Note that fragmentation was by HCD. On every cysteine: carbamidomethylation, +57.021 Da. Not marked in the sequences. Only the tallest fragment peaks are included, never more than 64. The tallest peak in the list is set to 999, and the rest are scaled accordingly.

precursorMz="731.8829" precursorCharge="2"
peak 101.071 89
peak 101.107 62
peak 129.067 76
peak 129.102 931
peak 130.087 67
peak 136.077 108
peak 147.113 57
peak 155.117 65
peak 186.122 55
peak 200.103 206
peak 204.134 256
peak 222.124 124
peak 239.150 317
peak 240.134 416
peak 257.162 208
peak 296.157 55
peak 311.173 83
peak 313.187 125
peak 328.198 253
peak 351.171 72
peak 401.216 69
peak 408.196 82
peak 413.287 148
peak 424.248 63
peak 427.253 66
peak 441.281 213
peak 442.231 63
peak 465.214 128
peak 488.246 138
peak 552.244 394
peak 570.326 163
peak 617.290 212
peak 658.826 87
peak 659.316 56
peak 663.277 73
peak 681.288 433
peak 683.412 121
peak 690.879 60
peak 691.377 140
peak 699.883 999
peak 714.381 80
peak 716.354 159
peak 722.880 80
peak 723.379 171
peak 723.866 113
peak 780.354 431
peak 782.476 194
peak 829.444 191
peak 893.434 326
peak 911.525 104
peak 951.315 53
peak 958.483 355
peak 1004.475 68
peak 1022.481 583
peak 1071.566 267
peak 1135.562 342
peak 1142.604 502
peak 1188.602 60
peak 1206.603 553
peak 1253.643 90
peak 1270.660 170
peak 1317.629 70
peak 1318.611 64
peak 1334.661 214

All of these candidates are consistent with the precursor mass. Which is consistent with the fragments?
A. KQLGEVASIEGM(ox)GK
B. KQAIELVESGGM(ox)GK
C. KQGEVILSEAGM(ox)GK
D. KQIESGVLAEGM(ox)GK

Final answer: B, KQAIELVESGGM(ox)GK.

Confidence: 0.99
Assigned peaks: 147.113 y1, 204.134 y2, 351.171 y3, 408.196 y4, 465.214 y5, 552.244 y6, 681.288 y7, 780.354 y8, 893.434 y9, 1022.481 y10, 1135.562 y11, 1206.603 y12, 1334.661 y13, 257.162 b2, 328.198 b3, 441.281 b4, 570.326 b5, 683.412 b6, 782.476 b7, 911.525 b8, 658.826 b13^2, 129.102 y1-H2O, 130.087 y1-NH3, 186.122 y2-H2O, 401.216 y5-CH4SO, 488.246 y6-CH4SO, 617.290 y7-CH4SO, 663.277 y7-H2O, 716.354 y8-CH4SO, 829.444 y9-CH4SO, 958.483 y10-CH4SO, 1004.475 y10-H2O, 1071.566 y11-CH4SO, 1142.604 y12-CH4SO, 1188.602 y12-H2O, 1270.660 y13-CH4SO, 1317.629 y13-NH3, 659.316 y13-NH3^2, 239.150 b2-H2O, 240.134 b2-NH3, 311.173 b3-NH3, 424.248 b4-NH3, 101.107 a1, 413.287 a4, 699.883 prec-CH4SO^2, 722.880 prec-H2O^2, 723.379 prec-NH3^2, 200.103 QA internal, 313.187 QAI internal, 427.253 AIEL internal, 442.231 QAIE internal, 101.071 imm. Q